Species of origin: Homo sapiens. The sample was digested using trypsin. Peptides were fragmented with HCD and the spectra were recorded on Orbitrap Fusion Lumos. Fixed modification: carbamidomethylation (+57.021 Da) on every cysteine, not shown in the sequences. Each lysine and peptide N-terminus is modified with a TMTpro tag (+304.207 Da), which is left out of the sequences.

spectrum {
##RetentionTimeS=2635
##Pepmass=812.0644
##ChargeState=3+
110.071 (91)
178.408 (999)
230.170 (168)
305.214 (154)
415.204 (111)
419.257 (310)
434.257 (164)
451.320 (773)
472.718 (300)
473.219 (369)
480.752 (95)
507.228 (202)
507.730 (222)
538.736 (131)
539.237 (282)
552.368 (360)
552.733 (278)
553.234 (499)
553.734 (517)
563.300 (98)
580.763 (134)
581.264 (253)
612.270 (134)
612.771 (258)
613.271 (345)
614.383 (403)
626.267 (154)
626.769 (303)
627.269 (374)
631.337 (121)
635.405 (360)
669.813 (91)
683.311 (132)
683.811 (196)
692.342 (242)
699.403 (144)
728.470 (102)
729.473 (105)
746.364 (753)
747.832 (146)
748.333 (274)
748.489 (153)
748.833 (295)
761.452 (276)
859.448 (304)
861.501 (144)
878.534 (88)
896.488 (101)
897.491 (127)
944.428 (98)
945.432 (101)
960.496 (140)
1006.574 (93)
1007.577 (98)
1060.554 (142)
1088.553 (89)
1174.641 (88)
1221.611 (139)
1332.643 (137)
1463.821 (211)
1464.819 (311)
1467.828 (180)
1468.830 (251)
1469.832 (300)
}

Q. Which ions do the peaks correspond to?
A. y(1) 451.320; y(2) 552.368; y(3) 699.403; b(1) 434.257; b(2) 563.300; b(3) 692.342; b(4)++ 415.204; b(5) 944.428; b(5)++ 472.718; b(6)++ 552.733; b(7)++ 626.267; y(3)-CH4SO 635.405; y(4)-CH4SO 748.489; y(6)-CH4SO 1006.574; immonium H 110.071; whole tag 305.214; b(5) isotope 945.432; y(6)-CH4SO isotope 1007.577

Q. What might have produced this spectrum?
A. EEEHDCFLEEIM(+15.99)TK, 0.99

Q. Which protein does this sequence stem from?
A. Inosine-5'-monophosphate dehydrogenase 2 (IMPDH2, P12268), residues 168 to 181.

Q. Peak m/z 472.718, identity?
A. m/z: 472.718 | Ion: b(5)++ | Description: the first 5 residues (EEEHD), charge 2+